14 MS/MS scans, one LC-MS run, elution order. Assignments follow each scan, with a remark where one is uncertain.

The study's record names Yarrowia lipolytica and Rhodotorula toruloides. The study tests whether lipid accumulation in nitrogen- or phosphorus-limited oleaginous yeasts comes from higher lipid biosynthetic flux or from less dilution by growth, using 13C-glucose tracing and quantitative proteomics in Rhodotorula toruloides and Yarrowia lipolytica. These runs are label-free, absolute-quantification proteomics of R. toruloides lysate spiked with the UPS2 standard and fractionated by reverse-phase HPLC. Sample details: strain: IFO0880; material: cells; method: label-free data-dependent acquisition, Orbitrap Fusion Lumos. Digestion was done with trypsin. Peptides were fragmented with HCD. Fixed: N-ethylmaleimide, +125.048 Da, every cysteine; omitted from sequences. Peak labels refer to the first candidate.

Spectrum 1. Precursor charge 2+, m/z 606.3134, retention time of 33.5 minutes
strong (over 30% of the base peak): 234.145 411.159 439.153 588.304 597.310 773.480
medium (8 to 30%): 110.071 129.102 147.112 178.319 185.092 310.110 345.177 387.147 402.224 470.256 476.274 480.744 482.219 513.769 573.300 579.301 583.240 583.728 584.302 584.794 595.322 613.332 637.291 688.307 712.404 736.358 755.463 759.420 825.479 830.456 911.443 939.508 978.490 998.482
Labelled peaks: 147.112 (y1); 234.145 (y2); 476.274 (y4); 773.480 (y7); 310.110 (b2); 439.153 (b3); 637.291 (b5); 736.358 (b6); 978.490 (b8); 129.102 (y1-H2O); 345.177 (y3-H2O); 755.463 (y7-H2O); 480.744 (b8-H2O++); 411.159 (a3); 597.310 (precursor-H2O++)
Candidate sequences:
  EREVVVLESK and an aluminium ion in place of three protons (+23.958 Da), position not fixed by the fragments (90%)

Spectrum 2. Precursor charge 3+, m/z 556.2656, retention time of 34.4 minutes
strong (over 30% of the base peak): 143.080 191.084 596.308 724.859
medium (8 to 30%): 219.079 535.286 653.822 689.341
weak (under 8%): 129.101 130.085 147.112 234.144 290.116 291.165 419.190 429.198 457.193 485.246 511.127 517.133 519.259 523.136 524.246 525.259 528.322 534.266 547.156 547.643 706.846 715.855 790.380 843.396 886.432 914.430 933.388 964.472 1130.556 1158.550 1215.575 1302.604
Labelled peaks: 147.112 (y1); 234.144 (y2); 291.165 (y3); 535.286 (y5); 964.472 (y10); 596.308 (y12++); 653.822 (y13++); 689.341 (y14++); 724.859 (y15++); 790.380 (y16++); 219.079 (b2); 290.116 (b3); 129.101 (y1-H2O); 130.085 (y1-NH3); 715.855 (y15-H2O++); 191.084 (a2); 143.080 (internal AA)
Candidate sequences:
  SMAADARPSGSTPFGSK (99%)
Modified residues: none | Molecular formula: C69H111N21O25S

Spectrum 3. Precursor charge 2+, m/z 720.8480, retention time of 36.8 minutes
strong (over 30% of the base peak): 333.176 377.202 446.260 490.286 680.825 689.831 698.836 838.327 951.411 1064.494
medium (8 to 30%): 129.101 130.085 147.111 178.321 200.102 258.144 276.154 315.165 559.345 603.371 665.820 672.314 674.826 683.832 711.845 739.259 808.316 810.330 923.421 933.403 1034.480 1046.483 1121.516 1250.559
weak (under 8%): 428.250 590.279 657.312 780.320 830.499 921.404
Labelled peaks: 147.111 (y1); 276.154 (y2); 377.202 (y3); 490.286 (y4); 603.371 (y5); 830.499 (y8); 200.102 (b2); 739.259 (b8); 838.327 (b9); 951.411 (b10); 1064.494 (b11); 129.101 (y1-H2O); 130.085 (y1-NH3); 258.144 (y2-H2O); 933.403 (b10-H2O); 1046.483 (b11-H2O); 810.330 (a9); 711.845 (precursor-H2O++); 315.165 (internal SGAV)
Candidate sequences:
  AQQDGSGAVIITEK plus an aluminium ion in place of three protons (+23.958 Da), site not determined (90%)

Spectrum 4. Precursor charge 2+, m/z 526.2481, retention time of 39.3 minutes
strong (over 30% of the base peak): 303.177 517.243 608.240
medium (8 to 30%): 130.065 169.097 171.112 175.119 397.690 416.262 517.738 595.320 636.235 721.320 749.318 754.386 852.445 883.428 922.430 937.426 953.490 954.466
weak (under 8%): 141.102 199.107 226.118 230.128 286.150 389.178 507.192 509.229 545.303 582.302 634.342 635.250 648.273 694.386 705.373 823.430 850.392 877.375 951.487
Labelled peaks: no ion series assigned
Candidate sequences: unassigned

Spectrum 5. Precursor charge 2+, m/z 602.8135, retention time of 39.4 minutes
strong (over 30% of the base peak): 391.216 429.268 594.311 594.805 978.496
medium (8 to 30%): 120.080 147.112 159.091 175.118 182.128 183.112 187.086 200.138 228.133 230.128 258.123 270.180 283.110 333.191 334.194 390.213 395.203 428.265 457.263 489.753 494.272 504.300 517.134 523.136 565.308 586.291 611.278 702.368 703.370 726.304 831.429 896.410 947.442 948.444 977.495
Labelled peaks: 175.118 (y1); 395.203 (y3); 494.272 (y4); 565.308 (y5); 702.368 (y6); 977.495 (y8); 228.133 (b2); 200.138 (a2); 120.080 (immonium F)
Candidate sequences:
  QVFQHAVGYR (95%)
Modified residues: none | Molecular formula: C55H81N17O14

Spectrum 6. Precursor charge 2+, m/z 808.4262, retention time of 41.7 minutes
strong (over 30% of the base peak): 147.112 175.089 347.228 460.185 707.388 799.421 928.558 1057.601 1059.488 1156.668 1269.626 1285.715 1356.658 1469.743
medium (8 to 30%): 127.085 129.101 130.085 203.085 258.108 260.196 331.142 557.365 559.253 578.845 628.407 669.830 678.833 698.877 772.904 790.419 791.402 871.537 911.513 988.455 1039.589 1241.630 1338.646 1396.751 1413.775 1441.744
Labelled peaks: 147.112 (y1); 260.196 (y2); 347.228 (y3); 557.365 (y5); 628.407 (y6); 871.537 (y8); 928.558 (y9); 1057.601 (y10); 1156.668 (y11); 578.845 (y11++); 1285.715 (y12); 1413.775 (y13); 707.388 (y13++); 772.904 (y14++); 203.085 (b2); 331.142 (b3); 460.185 (b4); 559.253 (b5); 988.455 (b9); 1059.488 (b10); 1269.626 (b12); 1356.658 (b13); 678.833 (b13++); 1469.743 (b14); 129.101 (y1-H2O); 130.085 (y1-NH3); 1039.589 (y10-H2O); 1396.751 (y13-NH3); 698.877 (y13-NH3++); 1338.646 (b13-H2O); 669.830 (b13-H2O++); 175.089 (a2); 1241.630 (a12); 1441.744 (a14); 799.421 (precursor-H2O++); 258.108 (internal QE)
Candidate sequences:
  AMQEVEGSRAPISIK (99%)
Modified residues: none | Molecular formula: C68H118N20O23S | From protein: BY PROTMAP: gi|647398784|emb|CDR43018.1| RHTO0S07e06656g1_1 [Rhodosporidium toruloides] (FGENESH: predicted gene_7.206, A0A0K3CHK0)

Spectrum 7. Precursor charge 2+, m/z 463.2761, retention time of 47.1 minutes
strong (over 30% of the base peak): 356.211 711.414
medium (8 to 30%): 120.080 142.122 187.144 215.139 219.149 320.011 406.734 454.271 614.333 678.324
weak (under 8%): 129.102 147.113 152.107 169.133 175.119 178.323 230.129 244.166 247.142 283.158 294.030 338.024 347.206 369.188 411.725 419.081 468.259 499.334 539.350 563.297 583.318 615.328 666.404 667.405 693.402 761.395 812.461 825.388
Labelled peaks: 147.113 (y1); 244.166 (y2); 499.334 (y4); 711.414 (y6); 356.211 (y6++); 812.461 (y7); 406.734 (y7++); 215.139 (b2); 583.318 (b5); 129.102 (y1-H2O); 693.402 (y6-H2O); 347.206 (y6-H2O++); 283.158 (b5-H2O++); 187.144 (a2); 454.271 (precursor-H2O++); 369.188 (internal PDR); 468.259 (internal PDRV)
Candidate sequences:
  LTPDRVPK (99%)
Modified residues: none | Molecular formula: C41H72N12O12

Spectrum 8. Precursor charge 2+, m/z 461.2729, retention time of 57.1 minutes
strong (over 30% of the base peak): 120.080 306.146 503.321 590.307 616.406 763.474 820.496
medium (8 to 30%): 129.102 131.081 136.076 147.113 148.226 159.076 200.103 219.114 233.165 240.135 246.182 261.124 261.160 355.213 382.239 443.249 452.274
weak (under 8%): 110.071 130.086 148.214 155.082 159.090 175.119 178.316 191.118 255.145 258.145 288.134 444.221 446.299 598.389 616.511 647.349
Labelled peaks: 147.113 (y1); 246.182 (y2); 446.299 (y4); 503.321 (y5); 616.406 (y6); 763.474 (y7); 382.239 (y7++); 820.496 (y8); 159.076 (b2); 306.146 (b3); 129.102 (y1-H2O); 130.086 (y1-NH3); 598.389 (y6-H2O); 288.134 (b3-H2O); 131.081 (a2); 452.274 (precursor-H2O++); 233.165 (internal FL-CO); 240.135 (internal GTV-H2O); 258.145 (internal GTV); 261.160 (internal FL); 120.080 (immonium F)
Candidate sequences:
  TGFLGTVVK (99%)
Modified residues: none | Molecular formula: C43H72N10O12

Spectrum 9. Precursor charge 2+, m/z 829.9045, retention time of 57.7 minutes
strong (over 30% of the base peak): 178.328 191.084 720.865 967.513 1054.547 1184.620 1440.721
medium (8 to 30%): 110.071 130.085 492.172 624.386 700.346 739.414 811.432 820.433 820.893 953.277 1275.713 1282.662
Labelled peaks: 967.513 (y8); 1054.547 (y9); 1282.662 (y11); 1440.721 (y13); 720.865 (y13++); 492.172 (b5); 130.085 (y1-NH3); 191.084 (a2); 820.893 (precursor-H2O++); 110.071 (immonium H)
Candidate sequences:
  SMGTDISEVDHLNIK (99%)
Modified residues: none | Molecular formula: C69H115N19O26S

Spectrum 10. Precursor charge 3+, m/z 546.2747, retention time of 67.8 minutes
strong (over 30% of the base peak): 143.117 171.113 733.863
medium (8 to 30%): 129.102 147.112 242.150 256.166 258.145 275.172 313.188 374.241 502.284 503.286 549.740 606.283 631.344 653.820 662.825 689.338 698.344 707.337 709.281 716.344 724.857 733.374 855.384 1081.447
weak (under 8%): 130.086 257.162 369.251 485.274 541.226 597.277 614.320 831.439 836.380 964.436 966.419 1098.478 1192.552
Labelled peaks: 147.112 (y1); 275.172 (y2); 374.241 (y3); 503.286 (y4); 631.344 (y5); 855.384 (y7); 1098.478 (y9); 549.740 (y9++); 606.283 (y10++); 662.825 (y11++); 698.344 (y12++); 733.863 (y13++); 171.113 (b2); 242.150 (b3); 313.188 (b4); 129.102 (y1-H2O); 130.086 (y1-NH3); 257.162 (y2-H2O); 258.145 (y2-NH3); 485.274 (y4-H2O); 614.320 (y5-NH3); 966.419 (y8-H2O); 1081.447 (y9-NH3); 541.226 (y9-NH3++); 597.277 (y10-H2O++); 653.820 (y11-H2O++); 689.338 (y12-H2O++); 724.857 (y13-H2O++); 143.117 (a2); 256.166 (internal AAL); 369.251 (internal AALL)
Candidate sequences:
  AVAALLNEAEQEVQK + an aluminium ion in place of three protons (+23.958 Da) (site open) (90%)
From protein: NADH dehydrogenase [ubiquinone] 1 beta subcomplex subunit 9 (FGENESH: predicted gene_12.222, A0A061ATK7)

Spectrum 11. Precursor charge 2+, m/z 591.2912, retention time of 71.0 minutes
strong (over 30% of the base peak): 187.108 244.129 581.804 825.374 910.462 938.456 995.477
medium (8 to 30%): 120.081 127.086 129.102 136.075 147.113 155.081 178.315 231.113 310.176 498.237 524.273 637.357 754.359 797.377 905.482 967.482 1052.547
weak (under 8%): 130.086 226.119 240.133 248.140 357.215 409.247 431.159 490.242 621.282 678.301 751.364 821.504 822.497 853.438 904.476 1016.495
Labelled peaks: 187.108 (y2); 244.129 (y3); 357.215 (y4); 490.242 (b4); 621.282 (b5); 678.301 (b6); 825.374 (b7); 938.456 (b8); 995.477 (b9); 498.237 (b9++); 226.119 (y3-H2O); 797.377 (a7); 910.462 (a8); 967.482 (a9); 127.086 (internal GP-CO); 155.081 (internal GP); 120.081 (immonium F)
Candidate sequences:
  GRFEMGFLGPA (99%)
Modified residues: none | Molecular formula: C54H80N14O14S

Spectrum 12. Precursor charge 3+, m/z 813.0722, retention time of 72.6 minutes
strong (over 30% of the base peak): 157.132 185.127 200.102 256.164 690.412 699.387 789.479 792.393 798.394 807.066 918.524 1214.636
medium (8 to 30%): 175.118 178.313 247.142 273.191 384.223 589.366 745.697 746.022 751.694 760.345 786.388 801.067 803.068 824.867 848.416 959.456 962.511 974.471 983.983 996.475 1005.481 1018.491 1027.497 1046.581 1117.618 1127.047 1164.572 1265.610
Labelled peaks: no ion series assigned
Candidate sequences: unknown

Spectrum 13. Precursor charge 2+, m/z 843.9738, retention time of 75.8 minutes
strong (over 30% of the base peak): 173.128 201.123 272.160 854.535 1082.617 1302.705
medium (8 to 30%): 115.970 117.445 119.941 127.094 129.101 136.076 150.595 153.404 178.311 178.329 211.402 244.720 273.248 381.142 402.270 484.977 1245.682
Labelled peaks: 402.270 (y4); 854.535 (y8); 1082.617 (y10); 1245.682 (y11); 1302.705 (y12); 201.123 (b2); 272.160 (b3); 129.101 (y1-H2O); 173.128 (a2); 136.076 (immonium Y)
Candidate sequences:
  SIAIGYNNPELIALAK (45%)
  SIAIGYNNPELLALAK (45%)
I/L variants: identical fragment masses.

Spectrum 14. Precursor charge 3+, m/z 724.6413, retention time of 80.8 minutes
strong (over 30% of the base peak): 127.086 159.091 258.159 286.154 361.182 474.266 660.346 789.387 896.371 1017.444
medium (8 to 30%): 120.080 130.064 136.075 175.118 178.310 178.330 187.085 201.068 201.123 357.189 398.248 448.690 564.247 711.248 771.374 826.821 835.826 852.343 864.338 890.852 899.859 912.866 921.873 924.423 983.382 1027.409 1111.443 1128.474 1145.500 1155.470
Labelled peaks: 175.118 (y1); 361.182 (y3); 474.266 (y4); 660.346 (y5); 789.387 (y6); 1017.444 (y7); 1145.500 (y8); 286.154 (b2); 357.189 (b3); 896.371 (b8); 1027.409 (b9); 1155.470 (b10); 771.374 (y6-H2O); 1128.474 (y8-NH3); 564.247 (y8-H2O++); 899.859 (y14-NH3++); 258.159 (a2); 159.091 (immonium W)
Candidate sequences:
  VWATPTSEMQCEWLGER with an aluminium ion in place of three protons (+23.958 Da) (unlocalised) (90%)